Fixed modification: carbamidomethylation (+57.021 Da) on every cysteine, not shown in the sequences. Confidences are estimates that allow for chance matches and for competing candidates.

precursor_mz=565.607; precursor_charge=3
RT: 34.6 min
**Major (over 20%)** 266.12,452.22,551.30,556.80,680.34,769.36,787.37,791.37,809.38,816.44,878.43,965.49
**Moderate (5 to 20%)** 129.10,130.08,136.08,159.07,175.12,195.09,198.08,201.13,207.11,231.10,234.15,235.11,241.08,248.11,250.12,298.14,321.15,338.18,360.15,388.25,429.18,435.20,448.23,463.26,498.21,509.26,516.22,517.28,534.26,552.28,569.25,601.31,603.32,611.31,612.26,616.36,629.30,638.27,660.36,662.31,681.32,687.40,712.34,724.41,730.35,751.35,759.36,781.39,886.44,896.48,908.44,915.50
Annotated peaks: 175.12 is y1 +R; 338.18 is y2 +Y; 452.22 is y3 +N; 551.30 is y4 +V; 680.34 is y5 +E; 809.38 is y6 +E; 908.44 is y7 +V; 965.49 is y8 +G; 195.09 is b2 +GH; 266.12 is b3 +A; 429.18 is b4 +Y; 516.22 is b5 +S; 629.30 is b6 +I; 730.35 is b7 +T; 787.37 is b8 +G; 886.44 is b9 +V; 321.15 is y2-NH3; 435.20 is y3-NH3; 534.26 is y4-NH3; 791.37 is y6-H2O; 248.11 is b3-H2O; 498.21 is b5-H2O; 712.34 is b7-H2O; 769.36 is b8-H2O; 601.31 is a6; 136.08 is imm. Y
Putative IDs:
1. GHAYSITGVEEVNYR, high, 99%
Modified residues: none
Theoretical neutral mass: 1693.8060 Da
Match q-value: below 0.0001
Observed mass: 1693.799 Da
Residues the ladder does not order: G1-H2

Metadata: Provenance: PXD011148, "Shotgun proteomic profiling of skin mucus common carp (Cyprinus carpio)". The sample derives from Cyprinus carpio. Recorded for this sample: material: skin mucus; treatment: Ichthyophthirius multifiliis exposure by cohabitation; time: 1 day post-exposure; group: exposed 1 day. Enzyme: trypsin. MS instrument: TripleTOF 5600.